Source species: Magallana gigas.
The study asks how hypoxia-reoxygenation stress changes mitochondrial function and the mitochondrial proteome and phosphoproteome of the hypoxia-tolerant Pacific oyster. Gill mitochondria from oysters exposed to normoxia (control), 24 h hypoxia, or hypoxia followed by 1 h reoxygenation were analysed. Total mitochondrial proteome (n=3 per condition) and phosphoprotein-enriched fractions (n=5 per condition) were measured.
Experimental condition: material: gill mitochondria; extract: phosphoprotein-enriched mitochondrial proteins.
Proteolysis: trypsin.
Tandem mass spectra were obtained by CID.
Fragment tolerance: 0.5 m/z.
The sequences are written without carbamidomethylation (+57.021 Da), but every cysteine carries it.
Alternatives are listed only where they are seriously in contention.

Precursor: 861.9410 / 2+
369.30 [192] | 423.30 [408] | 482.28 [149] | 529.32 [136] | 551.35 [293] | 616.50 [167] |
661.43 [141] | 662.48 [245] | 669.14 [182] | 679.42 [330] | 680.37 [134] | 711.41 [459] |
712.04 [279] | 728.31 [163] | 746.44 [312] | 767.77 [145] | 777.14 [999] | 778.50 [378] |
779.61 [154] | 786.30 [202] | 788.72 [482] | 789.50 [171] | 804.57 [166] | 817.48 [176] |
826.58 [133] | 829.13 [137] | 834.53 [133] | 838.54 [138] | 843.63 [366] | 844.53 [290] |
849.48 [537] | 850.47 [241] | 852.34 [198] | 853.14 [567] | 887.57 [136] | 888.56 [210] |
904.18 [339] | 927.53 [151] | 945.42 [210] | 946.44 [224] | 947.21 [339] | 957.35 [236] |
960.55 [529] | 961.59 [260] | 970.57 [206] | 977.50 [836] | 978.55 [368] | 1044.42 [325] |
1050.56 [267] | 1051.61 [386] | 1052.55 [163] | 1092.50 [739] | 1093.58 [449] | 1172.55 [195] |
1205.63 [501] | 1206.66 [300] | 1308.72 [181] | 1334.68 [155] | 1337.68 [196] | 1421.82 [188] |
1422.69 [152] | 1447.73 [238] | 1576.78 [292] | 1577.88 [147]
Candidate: GLMSELDQAVQKFEK - 0.99
Mods: none
Molecular formula: C75H123N19O25S
Precursor mass error: +0.9 ppm
Intensity explained: 62%
Bond coverage: 13 of 14
Source protein: Enoyl-CoA hydratase, mitochondrial (A0A8W8ICD2)
Protein positions: 70-84
Stretches of unproven order: G1-L2
Peaks accounted for: 423.30 [y3 +FEK], 551.35 [y4 +K], 679.42 [y5 +Q], 778.50 [y6 +V], 849.48 [y7 +A], 977.50 [y8 +Q], 1092.50 [y9 +D], 1205.63 [y10 +L], 1334.68 [y11 +E], 1421.82 [y12 +S], 711.41 [y12 2+], 777.14 [y13 2+ +M], 746.44 [b7], 945.42 [b9 +QA], 1044.42 [b10 +V], 1172.55 [b11 +Q], 1447.73 [b13 +KF], 1576.78 [b14 +E], 661.43 [y5-H2O], 960.55 [y8-NH3], 728.31 [b7-H2O], 927.53 [b9-H2O], 853.14 [precursor-H2O 2+], 680.37 [y5 M+1], 779.61 [y6 M+1], 850.47 [y7 M+1], 961.59 [y8-NH3 M+1], 978.55 [y8 M+1], 1093.58 [y9 M+1], 1206.66 [y10 M+1], 1422.69 [y12 M+1], 1577.88 [b14 M+1]